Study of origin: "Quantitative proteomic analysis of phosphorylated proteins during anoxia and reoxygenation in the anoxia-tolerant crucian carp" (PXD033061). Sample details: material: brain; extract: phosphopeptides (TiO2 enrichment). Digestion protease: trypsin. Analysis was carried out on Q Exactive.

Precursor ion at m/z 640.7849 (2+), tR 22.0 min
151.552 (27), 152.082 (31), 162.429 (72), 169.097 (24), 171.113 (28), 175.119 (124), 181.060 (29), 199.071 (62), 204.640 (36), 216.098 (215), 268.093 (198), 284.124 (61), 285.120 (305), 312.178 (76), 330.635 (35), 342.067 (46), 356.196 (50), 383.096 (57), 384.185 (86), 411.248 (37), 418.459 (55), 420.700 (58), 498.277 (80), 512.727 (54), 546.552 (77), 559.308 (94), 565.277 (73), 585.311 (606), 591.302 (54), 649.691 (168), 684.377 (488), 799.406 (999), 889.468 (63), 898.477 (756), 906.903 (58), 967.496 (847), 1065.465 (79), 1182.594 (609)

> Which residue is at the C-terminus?
Arginine, i.e. R.

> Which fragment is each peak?
175.12,y1 +R
312.18,y2 +H
411.25,y3 +V
498.28,y4 +S
585.31,y5 +S
684.38,y6 +V
799.41,y7 +D
898.48,y8 +V
1065.47,y9 +S[+79.9663]
216.10,b2 +SQ
383.10,b3 +S[+79.9663]
967.50,y9-H3PO4
199.07,b2-NH3
285.12,b3-H3PO4
384.19,b4-H3PO4

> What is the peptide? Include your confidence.
SQS[+79.9663]VDVSSVHR
P(correct): 0.99